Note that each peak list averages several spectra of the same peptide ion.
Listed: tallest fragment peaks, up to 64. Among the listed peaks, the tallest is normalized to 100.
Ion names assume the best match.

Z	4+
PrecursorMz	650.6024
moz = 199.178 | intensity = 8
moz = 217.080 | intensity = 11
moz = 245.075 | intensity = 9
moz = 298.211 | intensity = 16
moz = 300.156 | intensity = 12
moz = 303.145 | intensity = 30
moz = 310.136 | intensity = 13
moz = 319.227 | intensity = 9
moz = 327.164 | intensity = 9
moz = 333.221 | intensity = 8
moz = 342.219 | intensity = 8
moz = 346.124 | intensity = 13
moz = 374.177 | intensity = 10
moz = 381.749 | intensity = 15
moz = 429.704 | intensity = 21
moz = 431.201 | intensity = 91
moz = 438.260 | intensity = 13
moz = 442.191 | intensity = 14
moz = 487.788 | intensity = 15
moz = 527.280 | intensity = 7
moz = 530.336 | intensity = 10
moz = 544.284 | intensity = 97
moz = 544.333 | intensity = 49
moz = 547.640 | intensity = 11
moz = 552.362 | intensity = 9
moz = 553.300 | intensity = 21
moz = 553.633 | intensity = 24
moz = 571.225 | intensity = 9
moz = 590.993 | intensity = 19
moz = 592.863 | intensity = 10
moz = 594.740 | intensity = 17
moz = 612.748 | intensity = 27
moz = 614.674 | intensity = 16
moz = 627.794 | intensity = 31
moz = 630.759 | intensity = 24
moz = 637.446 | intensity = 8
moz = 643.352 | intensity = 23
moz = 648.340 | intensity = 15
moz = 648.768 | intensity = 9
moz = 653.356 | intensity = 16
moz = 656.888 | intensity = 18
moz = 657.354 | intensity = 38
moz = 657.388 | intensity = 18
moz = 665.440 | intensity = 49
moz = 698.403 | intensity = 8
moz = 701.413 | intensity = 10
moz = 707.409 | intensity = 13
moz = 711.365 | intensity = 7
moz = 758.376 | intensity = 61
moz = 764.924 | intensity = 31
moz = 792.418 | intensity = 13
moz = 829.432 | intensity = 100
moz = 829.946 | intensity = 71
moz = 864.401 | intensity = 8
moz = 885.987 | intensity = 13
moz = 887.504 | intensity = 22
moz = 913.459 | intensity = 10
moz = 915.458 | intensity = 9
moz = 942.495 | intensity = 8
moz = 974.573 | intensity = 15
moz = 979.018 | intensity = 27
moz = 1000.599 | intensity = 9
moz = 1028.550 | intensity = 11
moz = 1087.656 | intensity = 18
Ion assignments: {"TD internal": 217.080, "DE internal": 245.075, "IAD internal": 300.156, "y2": 303.145, "PPD internal": 310.136, "PQT internal": 327.164, "b6 2+": 333.221, "b3": 342.219, "TDE internal": 346.124, "y3": 374.177, "b7 2+": 381.749, "y4": 431.201, "b12 3+": 438.260, "PQTD internal": 442.191, "b9 2+": 487.788, "y5": 544.284, "b10 2+": 544.333, "b5": 552.362, "b15 3+": 553.300, "b15 3+ isotope": 553.633, "PQTDE internal": 571.225, "b16 3+": 590.993, "b11 2+": 592.863, "b17 3+": 614.674, "a6": 637.446, "y6": 643.352, "PPDLPQ internal": 648.340, "b12 2+": 656.888, "b12 2+ isotope": 657.388, "b6": 665.440, "b13-H2O 2+": 698.403, "b13 2+": 707.409, "y7": 758.376, "b14 2+": 764.924, "b16 2+": 885.987, "y9": 942.495, "b9": 974.573, "b18 2+": 979.018, "b19 2+": 1028.550, "b10": 1087.656}
Putative peptide: GKRPLLPPDLPQTDEIADVIGAFH
Chance of being right: 99%
Intensity explained: 63%
Cleavages seen: 18 of 23
From protein: Phosphoenolpyruvate carboxylase 1 (PEP1, P04711)
Protein positions: 496-519
Species: Zea mays

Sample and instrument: The sample was sourced from Zea mays. MS2 fragmentation method: CID.